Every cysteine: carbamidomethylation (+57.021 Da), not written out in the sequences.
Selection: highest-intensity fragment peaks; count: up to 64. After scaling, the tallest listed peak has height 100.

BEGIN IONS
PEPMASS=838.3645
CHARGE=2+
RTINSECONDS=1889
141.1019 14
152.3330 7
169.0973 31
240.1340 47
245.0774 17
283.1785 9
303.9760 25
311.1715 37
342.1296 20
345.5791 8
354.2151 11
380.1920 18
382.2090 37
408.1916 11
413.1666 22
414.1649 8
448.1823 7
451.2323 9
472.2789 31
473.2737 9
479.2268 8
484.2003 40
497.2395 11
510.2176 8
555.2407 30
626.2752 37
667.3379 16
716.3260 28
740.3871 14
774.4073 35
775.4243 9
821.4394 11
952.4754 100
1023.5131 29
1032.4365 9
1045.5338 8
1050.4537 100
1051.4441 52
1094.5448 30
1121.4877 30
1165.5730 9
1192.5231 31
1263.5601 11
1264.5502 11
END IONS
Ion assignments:
* 472.2789 = y4
* 1050.4537 = y10
* 1121.4877 = y11 +A
* 1192.5231 = y12 +A
* 1263.5601 = y13 +A
* 716.3260 = y15^2 +PA
* 245.0774 = b2 +DE
* 342.1296 = b3 +P
* 413.1666 = b4 +A
* 484.2003 = b5 +A
* 555.2407 = b6 +A
* 626.2752 = b7 +A
* 740.3871 = y8-H3PO4
* 952.4754 = y10-H3PO4
* 1032.4365 = y10-H2O
* 1023.5131 = y11-H3PO4
* 1094.5448 = y12-H3PO4
* 1165.5730 = y13-H3PO4
* 667.3379 = y15-H3PO4^2
* 141.1019 = PA-CO internal
* 169.0973 = PA internal
* 240.1340 = PAA internal
* 311.1715 = PAAA internal
* 382.2090 = PAAAA internal
Shortlist: {"DEPAAAAPDAGAS(+79.97)PVEK": "strong, 90%"}
Mods: phosphorylation on S13; Elemental formula: C67H107N18O30P; Theoretical neutral mass: 1674.7138 Da; Mass error: +0.4 ppm; Bond coverage: 7 of 16; Taxon: Bos taurus; Measured neutral mass: 1674.714 Da

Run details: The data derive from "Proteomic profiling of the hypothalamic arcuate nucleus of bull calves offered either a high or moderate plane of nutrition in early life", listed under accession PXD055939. The sample was obtained from Bos taurus. Sample details: material: hypothalamic arcuate nucleus. The peptides come from proteins digested with trypsin. Fragmentation: HCD; instrument: Q Exactive HF.